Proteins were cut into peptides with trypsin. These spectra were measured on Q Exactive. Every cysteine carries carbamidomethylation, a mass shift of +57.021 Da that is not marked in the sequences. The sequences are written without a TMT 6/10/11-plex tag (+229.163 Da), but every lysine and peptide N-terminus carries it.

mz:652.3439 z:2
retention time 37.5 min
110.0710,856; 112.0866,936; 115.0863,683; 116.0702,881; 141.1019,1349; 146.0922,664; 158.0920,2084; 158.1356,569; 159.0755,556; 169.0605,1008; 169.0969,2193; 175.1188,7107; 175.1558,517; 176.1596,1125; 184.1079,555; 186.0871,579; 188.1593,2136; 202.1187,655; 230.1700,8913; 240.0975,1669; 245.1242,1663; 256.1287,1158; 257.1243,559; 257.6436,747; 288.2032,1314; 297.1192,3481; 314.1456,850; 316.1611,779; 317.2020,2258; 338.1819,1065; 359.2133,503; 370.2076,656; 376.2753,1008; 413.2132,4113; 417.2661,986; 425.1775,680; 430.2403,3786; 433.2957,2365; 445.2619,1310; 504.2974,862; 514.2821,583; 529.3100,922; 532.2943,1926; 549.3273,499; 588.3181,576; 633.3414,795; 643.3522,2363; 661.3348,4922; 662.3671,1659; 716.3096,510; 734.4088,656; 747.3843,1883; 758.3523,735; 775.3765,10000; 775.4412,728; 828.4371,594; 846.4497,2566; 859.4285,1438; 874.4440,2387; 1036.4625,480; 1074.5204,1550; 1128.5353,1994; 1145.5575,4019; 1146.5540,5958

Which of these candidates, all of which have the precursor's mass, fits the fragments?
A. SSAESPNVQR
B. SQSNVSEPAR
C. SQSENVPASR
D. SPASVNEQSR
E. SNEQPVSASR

The answer is C. b and y ion matches: 2 for A, 5 for B, 11 for C, 2 for D and 2 for E.

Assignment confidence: 0.99
Explained peaks: b(5) (775.3765) | tag ion (230.1700) | y(1) (175.1188) | b(4) (661.3348) | y(4)-NH3 (413.2132) | y(4) (430.2403) | a(6) (846.4497) | b(6) (874.4440) | y(6) (643.3522) | b(1) (317.2020) | int. PA (169.0969) | y(1)-NH3 (158.0920) | b(3) (532.2943) | a(5) (747.3843) | y(2)-NH3 (245.1242) | y(8) (859.4285) | int. PA-CO (141.1019) | b(2) (445.2619) | int. PAS (256.1287) | a(2) (417.2661) | imm R-NH3 (112.0866) | y(5) (529.3100) | a(3) (504.2974) | a(4) (633.3414) | y(3)-NH3 (316.1611) | b(5)-NH3 (758.3523) | b(3)-H2O (514.2821) | int. AS (159.0755)